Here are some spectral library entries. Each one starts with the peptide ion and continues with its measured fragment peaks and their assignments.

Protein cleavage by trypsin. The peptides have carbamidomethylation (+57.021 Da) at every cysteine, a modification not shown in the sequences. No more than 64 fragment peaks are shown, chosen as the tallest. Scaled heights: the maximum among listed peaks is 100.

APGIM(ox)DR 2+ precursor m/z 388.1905
86.102 | 7.2
87.056 | 3.7
89.066 | 16.7
133.083 | 11.9
141.105 | 6.7
169.098 | 4.6 = b2
175.118 | 8.2 = y1
177.114 | 13.7
221.138 | 11.0
265.167 | 4.6
267.000 | 6.4
283.175 | 4.6
290.157 | 4.6
320.665 | 4.6
327.199 | 4.8
352.687 | 6.4
352.876 | 6.9
355.057 | 6.4
355.070 | 20.3
370.135 | 7.3
371.106 | 7.9
371.217 | 31.7
371.228 | 100.0
371.246 | 23.4
372.953 | 4.6
437.183 | 14.6 = y3
486.253 | 4.6
515.259 | 7.3
520.232 | 4.6
543.281 | 17.9
543.304 | 6.4
550.271 | 10.1 = y4
571.299 | 3.9
581.342 | 3.9
591.264 | 4.6
607.272 | 19.6
607.295 | 33.3 = y5
694.359 | 1.8
698.360 | 1.8
704.336 | 29.5 = y6
704.343 | 1.8
705.329 | 3.9
705.369 | 3.2
738.459 | 9.4
745.354 | 6.4
775.375 | 57.1 = p
776.081 | 5.4
797.399 | 1.8
807.423 | 1.8
811.390 | 1.8
1162.629 | 13.3
Match confidence: 99%